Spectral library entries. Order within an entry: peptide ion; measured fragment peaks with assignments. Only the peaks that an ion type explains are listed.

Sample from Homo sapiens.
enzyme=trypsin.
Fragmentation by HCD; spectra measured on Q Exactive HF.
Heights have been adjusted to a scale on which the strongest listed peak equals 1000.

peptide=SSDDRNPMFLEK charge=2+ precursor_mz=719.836
102.054:237 imm(E)
120.081:682 imm(F)
129.102:941 y1-H2O
130.086:516 y1-NH3
147.076:108 a2
147.113:996 y1
175.071:87 b2
215.136:107 internal LE-CO
243.132:113 internal LE
258.145:740 y2-H2O
276.155:628 y2
386.663:97 b7++
389.238:425 y3
452.182:161 b8++
517.770:202 y8++
525.714:140 b9++
536.304:270 y4
561.217:116 b5
575.286:507 y9++
675.269:307 b6
710.817:191 p-H2O++
764.391:103 y6
875.362:129 a8
903.361:542 b8
1022.437:275 a9
1050.431:1000 b9
1135.522:287 a10
1163.516:653 b10
1292.553:509 b11
Match confidence: 99%

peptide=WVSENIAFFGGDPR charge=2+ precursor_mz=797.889
120.081:124 imm(F)
159.092:167 imm(W)
175.119:129 y1
200.139:83 internal NI-CO
228.134:159 internal NI
244.093:45 internal EN
258.160:328 a2
272.172:1000 y2
286.155:101 b2
331.123:65 internal SEN
444.212:39 internal SENI
501.242:37 y5
648.310:45 y6
795.375:77 y7
866.418:151 y8
979.495:36 y9
1093.542:56 y10
1309.619:160 y12
Match confidence: 99%

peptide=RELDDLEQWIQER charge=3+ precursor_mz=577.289
101.071:398 imm(Q)
102.055:532 imm(E)
159.092:688 imm(W)
175.119:569 y1
304.161:122 y2
421.216:121 y6-H2O++
432.220:397 y3
514.261:125 b4
545.303:663 y4
629.287:1000 b5
731.383:663 y5
742.372:473 b6
842.411:115 y6-NH3
843.415:117 a7
859.446:329 y6
871.414:372 b7
999.474:325 b8
Match confidence: 99%